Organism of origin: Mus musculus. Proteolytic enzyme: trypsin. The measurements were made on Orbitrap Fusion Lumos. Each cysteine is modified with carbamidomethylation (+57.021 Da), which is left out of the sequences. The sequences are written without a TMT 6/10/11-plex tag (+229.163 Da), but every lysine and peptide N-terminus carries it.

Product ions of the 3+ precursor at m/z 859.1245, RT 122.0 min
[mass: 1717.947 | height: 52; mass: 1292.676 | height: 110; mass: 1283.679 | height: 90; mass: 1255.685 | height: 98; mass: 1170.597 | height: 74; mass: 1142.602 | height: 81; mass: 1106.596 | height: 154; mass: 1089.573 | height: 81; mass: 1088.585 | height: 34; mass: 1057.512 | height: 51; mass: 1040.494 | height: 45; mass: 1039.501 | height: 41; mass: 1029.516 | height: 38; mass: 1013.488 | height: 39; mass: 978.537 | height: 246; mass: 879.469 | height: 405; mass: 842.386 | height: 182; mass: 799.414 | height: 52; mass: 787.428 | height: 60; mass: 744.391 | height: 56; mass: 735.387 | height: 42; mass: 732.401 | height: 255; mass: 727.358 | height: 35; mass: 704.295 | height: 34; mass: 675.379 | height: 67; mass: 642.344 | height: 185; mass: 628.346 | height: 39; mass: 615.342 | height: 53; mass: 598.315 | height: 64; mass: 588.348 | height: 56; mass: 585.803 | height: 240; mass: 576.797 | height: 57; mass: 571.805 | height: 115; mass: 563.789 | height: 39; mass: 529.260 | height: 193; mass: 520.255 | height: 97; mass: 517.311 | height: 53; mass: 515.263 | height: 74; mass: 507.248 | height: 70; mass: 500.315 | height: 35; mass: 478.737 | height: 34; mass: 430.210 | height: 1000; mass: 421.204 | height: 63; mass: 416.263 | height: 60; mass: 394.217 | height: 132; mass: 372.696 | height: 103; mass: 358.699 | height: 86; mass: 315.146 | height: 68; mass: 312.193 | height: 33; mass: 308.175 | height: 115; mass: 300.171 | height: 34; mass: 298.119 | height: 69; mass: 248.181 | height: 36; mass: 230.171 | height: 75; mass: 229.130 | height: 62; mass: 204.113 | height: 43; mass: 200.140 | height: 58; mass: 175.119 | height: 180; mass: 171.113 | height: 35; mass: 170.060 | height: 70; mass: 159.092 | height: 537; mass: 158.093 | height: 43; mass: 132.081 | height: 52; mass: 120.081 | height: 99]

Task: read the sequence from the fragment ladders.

The precursor at m/z 859.1245, charge 3+, has a neutral mass of 2574.352 Da.

Series: y; read from: C-terminus; start: water plus a proton (19.018):
y1 175.119: +156.101 = R
y? 416.263: +241.144 = a gap consistent with L/I + Q
y? 517.311: +101.048 = T
y? 588.348: +71.037 = A
y? 675.379: +87.031 = S
y? 732.401: +57.022 = G
y? 879.469: +147.068 = F
y? 978.537: +99.068 = V
y? 1106.596: +128.059 = Q
y? 1292.676: +186.080 = W
Spacing between the final y ion and MH+: 1282.68 = unidentified residues

Beginning at a proton (1.007), read the b ions from the N-terminus:
b2 500.315: +499.308 = a gap consistent with N + R, after taking off the terminal +229.16
b3 615.342: +115.027 = D
b4 744.391: +129.049 = E
b? 1057.512: +313.121 = unidentified residues
b? 1170.597: +113.085 = L/I
b? 1283.679: +113.082 = L/I

These singly charged ions give only part of the sequence: [gap 499.308]DE[gap 313.121]LLWQVFGSAT[gap 241.144]R. L stands for leucine or isoleucine, which have the same mass.

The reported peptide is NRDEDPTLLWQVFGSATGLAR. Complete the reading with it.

499.308 Da is [TMT6plex]-NR, whose residues add up to 499.307.
313.121 Da is DPT, whose residues add up to 313.127.
241.144 Da is GLA, whose residues add up to 241.143.
Its calculated mass is 2574.339 Da, and the precursor gives 2574.352.

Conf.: confident
Identified fragments:
m/z 175.119: y1
m/z 416.263: y4
m/z 517.311: y5
m/z 588.348: y6
m/z 675.379: y7
m/z 732.401: y8
m/z 879.469: y9
m/z 978.537: y10
m/z 1106.596: y11
m/z 1292.676: y12
m/z 500.315: b2
m/z 615.342: b3
m/z 308.175: b3(2+)
m/z 744.391: b4
m/z 372.696: b4(2+)
m/z 430.210: b5(2+)
m/z 478.737: b6(2+)
m/z 1057.512: b7
m/z 529.260: b7(2+)
m/z 1170.597: b8
m/z 585.803: b8(2+)
m/z 1283.679: b9
m/z 642.344: b9(2+)
m/z 735.387: b10(2+)
m/z 799.414: b11(2+)
m/z 158.093: y1-17
m/z 229.130: y2-17
m/z 1088.585: y11-18
m/z 1089.573: y11-17
m/z 1029.516: y19-18(2+)
m/z 598.315: b3-17
m/z 727.358: b4-17
m/z 842.386: b5-17
m/z 421.204: b5-18(2+)
m/z 1039.501: b7-18
m/z 1040.494: b7-17
m/z 520.255: b7-18(2+)
m/z 576.797: b8-18(2+)
m/z 1142.602: a8
m/z 1255.685: a9
m/z 171.113: GL internal
m/z 300.171: LW internal
m/z 312.193: PTL internal
m/z 315.146: WQ internal
m/z 120.081: immonium F
m/z 159.092: immonium W
m/z 230.171: intact tag